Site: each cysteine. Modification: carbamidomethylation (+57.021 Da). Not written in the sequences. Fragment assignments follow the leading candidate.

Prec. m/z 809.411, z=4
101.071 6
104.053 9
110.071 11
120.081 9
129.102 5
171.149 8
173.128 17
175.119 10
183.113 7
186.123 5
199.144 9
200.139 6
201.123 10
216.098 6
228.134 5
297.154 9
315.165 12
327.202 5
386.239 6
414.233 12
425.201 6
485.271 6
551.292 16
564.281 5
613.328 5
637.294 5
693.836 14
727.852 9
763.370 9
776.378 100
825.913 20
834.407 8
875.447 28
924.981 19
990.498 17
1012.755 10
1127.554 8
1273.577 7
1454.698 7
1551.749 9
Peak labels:
Imm-Q 101.071
Imm-M 104.053
Imm-H 110.071
Imm-F 120.081
int VV-CO 171.149
a2 173.128
y1 175.119
b2-H2O 183.113
int VV 199.144
int NL-CO 200.139
b2 201.123
int TN 216.098
int NL 228.134
b3-H2O 297.154
b3 315.165
int NLV 327.202
a4 386.239
b4 414.233
int PPTE 425.201
b5 485.271
y4 551.292
y10^2 564.281
b7 613.328
y13^2 727.852
y6 763.370
y14^2 776.378
y15^2 825.913
y7 834.407
y16^2 875.447
y17^2 924.981
y9 990.498
y10 1127.554
b13 1273.577
y13 1454.698
y14 1551.749
Top hit: VTNVAGAQESMANLVVVPPTEHGVAPDFTQR, 99%
Molecular formula: C140H224N40O46S; Calculated monoisotopic mass: 3233.6139 Da; Intensity explained: 92%; Cleavages seen: 17 of 30; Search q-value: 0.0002; Protein match: Prion-like-, putative (Bma-ketn-1, A0A4E9FQM8); Organism: Brugia malayi; Measured neutral mass: 3233.615 Da

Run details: The sample was prepared from Brugia malayi. Experimental condition: material: whole worms; time: adult male; treatment: PNGase F deglycosylation in 18O water; extract: total tryptic peptides (no enrichment). Protease for the digest: trypsin. Note that the instrument was Q Exactive.